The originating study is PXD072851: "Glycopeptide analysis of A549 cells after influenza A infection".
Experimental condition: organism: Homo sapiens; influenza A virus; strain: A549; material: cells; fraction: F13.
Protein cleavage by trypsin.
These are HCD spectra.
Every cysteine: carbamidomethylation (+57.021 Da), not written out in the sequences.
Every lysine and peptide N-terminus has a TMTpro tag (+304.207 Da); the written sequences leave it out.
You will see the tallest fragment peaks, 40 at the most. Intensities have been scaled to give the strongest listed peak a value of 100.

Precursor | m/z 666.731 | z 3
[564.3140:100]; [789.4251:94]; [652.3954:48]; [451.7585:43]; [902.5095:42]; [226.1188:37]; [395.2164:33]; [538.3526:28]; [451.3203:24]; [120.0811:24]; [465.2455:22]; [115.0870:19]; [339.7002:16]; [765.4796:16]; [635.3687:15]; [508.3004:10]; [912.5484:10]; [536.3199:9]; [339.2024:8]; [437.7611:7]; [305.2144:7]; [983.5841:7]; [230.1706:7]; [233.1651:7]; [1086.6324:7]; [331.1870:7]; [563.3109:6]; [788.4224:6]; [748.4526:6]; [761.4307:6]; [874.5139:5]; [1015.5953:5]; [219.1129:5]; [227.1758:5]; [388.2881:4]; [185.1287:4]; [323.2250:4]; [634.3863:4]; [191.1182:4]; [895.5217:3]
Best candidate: CVPQIIAFLNSK
Confidence: confident, 99%
Chemical formula: C79[13C]14H154N18[15N]4O23S; Theoretical neutral mass: 1997.1629 Da; Bond coverage: 10 of 11; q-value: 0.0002; Protein: E3 UFM1-protein ligase 1 (UFL1, O94874); Position in protein: 708-719; Precursor neutral mass: 1997.171 Da; Residues the ladder does not order: P3-Q4
Explained peaks: b2 564.3140, b4 789.4251, y3 652.3954, b5 902.5095, int. PQ 226.1188, y2 538.3526, y1 451.3203, imm(F) 120.0811, b1 465.2455, y4 765.4796, y3-NH3 635.3687, y5 912.5484, a2 536.3199, int. PQI 339.2024, intact tag 305.2144, y6 983.5841, b7 1086.6324, y4-NH3 748.4526, a4 761.4307, a5 874.5139, b6 1015.5953, int. AF 219.1129, int. II 227.1758, int. IA 185.1287, y3-H2O 634.3863, int. AF-CO 191.1182, y5-NH3 895.5217